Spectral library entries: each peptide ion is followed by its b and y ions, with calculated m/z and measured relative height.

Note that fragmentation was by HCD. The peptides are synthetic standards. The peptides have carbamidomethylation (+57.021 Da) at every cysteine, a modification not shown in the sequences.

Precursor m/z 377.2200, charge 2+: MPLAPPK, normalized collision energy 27
```text
(341.218 : 100) = y3,
(311.700 : 94) = y6(2+),
(622.392 : 68) = y6,
(412.255 : 36) = y4,
(525.340 : 20) = y5,
(244.166 : 11) = y2,
(147.113 : 6) = y1,
(342.185 : 6) = b3,
(413.222 : 5) = b4,
(229.101 : 4) = b2,
(510.274 : 3) = b5,
(607.327 : 1) = b6
```

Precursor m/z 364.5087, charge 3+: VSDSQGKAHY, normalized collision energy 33
```text
(575.294 : 100) = y5,
(319.140 : 68) = y2,
(182.081 : 54) = y1,
(390.177 : 41) = y3,
(395.696 : 37) = y7(2+),
(790.384 : 36) = y7,
(496.725 : 20) = y9(2+),
(518.272 : 15) = y4,
(453.209 : 13) = y8(2+),
(703.352 : 10) = y6,
(387.193 : 7) = b8(2+),
(187.108 : 6) = b2
```

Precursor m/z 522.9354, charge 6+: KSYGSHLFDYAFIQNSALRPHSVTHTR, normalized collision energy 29
```text
(635.299 : 100) = b11(2+),
(518.248 : 56) = b9(2+),
(599.780 : 41) = b10(2+),
(708.833 : 40) = b12(2+),
(738.395 : 39) = y13(2+),
(681.373 : 33) = y12(2+),
(492.599 : 31) = y13(3+),
(535.285 : 31) = y14(3+),
(572.980 : 21) = y15(3+),
(637.857 : 20) = y11(2+),
(454.585 : 19) = y12(3+),
(602.339 : 19) = y10(2+),
(802.424 : 18) = y14(2+),
(514.273 : 18) = y4,
(622.003 : 16) = y16(3+),
(700.374 : 10) = y6,
(545.797 : 9) = y9(2+),
(425.574 : 6) = y11(3+),
(613.342 : 6) = y5,
(467.746 : 6) = y8(2+),
(413.226 : 5) = y3,
(175.119 : 5) = y1,
(387.201 : 4) = b7(2+),
(660.310 : 4) = b6,
(591.286 : 4) = b15(3+),
(1269.590 : 4) = b11,
(460.735 : 4) = b8(2+),
(765.375 : 4) = b13(2+),
(773.394 : 3) = b7,
(1035.489 : 3) = b9,
(350.690 : 3) = y6(2+),
(330.659 : 3) = b6(2+),
(207.116 : 3) = y3(2+),
(645.682 : 3) = y17(3+),
(934.485 : 2) = y8,
(276.167 : 2) = y2,
(401.895 : 2) = y10(3+),
(858.966 : 2) = y15(2+),
(257.640 : 1) = y4(2+),
(307.174 : 1) = y5(2+),
(216.134 : 1) = b2,
(1198.553 : 1) = b10,
(1416.658 : 1) = b12
```

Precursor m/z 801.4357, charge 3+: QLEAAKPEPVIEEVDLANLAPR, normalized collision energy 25
```text
(881.467 : 100) = b16(2+),
(881.473 : 100) = y16(2+),
(272.172 : 45) = y2,
(869.484 : 34) = y8,
(641.362 : 34) = b6,
(641.373 : 34) = y6,
(343.209 : 31) = y3,
(1016.557 : 26) = y19(2+),
(570.336 : 26) = y5,
(754.457 : 13) = y7,
(717.877 : 13) = b13(2+),
(968.552 : 12) = y9,
(824.925 : 11) = b15(2+),
(1063.578 : 9) = b10,
(371.193 : 9) = b3,
(456.293 : 8) = y4,
(1097.595 : 7) = y10,
(1226.638 : 6) = y11,
(175.119 : 5) = y1,
(1030.549 : 5) = b19(2+),
(242.150 : 4) = b2,
(532.293 : 4) = b10(2+),
(1176.662 : 3) = b11,
(653.356 : 3) = b12(2+),
(767.412 : 3) = b14(2+),
(1339.722 : 2) = y12,
(974.007 : 2) = b18(2+),
(484.780 : 2) = y9(2+),
(1434.747 : 2) = b13,
(588.835 : 1) = b11(2+),
(613.822 : 1) = y11(2+)
```

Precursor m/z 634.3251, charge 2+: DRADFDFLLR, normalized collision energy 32
```text
(576.812 : 100) = y9(2+),
(548.355 : 51) = y4,
(720.295 : 45) = b6,
(175.119 : 27) = y1,
(810.451 : 22) = y6,
(458.199 : 20) = b4,
(996.515 : 17) = y8,
(980.447 : 15) = b8,
(867.363 : 13) = b7,
(1093.531 : 10) = b9,
(925.478 : 9) = y7,
(605.268 : 7) = b5,
(663.382 : 6) = y5,
(272.135 : 5) = b2,
(343.172 : 4) = b3,
(288.203 : 3) = y2,
(401.287 : 3) = y3,
(360.651 : 1) = b6(2+),
(434.185 : 1) = b7(2+),
(490.727 : 1) = b8(2+)
```

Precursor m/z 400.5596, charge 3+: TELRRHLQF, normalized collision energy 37
```text
(166.086 : 100) = y1,
(397.225 : 71) = b6(2+),
(656.384 : 54) = b5,
(453.767 : 47) = b7(2+),
(328.696 : 38) = b5(2+),
(485.291 : 22) = y7(2+),
(517.796 : 18) = b8(2+),
(549.812 : 18) = y8(2+)
```

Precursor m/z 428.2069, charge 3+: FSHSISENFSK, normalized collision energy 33
```text
(234.145 : 100) = y2,
(147.113 : 72) = y1,
(711.331 : 62) = y6,
(495.256 : 61) = y4,
(381.213 : 51) = y3,
(459.199 : 38) = b4,
(624.299 : 28) = y5,
(372.167 : 28) = b3,
(911.447 : 23) = y8,
(451.704 : 19) = b8(2+),
(568.273 : 17) = y10(2+),
(902.400 : 10) = b8,
(824.415 : 10) = y7,
(235.108 : 9) = b2,
(572.283 : 8) = b5,
(659.315 : 6) = b6,
(191.110 : 4) = y3(2+)
```

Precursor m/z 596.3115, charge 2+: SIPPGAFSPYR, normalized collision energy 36
```text
(894.447 : 100) = y8,
(496.253 : 91) = y9(2+),
(447.727 : 86) = y8(2+),
(797.394 : 67) = y7,
(669.336 : 22) = y5,
(991.500 : 19) = y9,
(740.373 : 19) = y6,
(522.267 : 18) = y4,
(435.235 : 11) = y3,
(175.119 : 10) = y1,
(201.123 : 6) = b2
```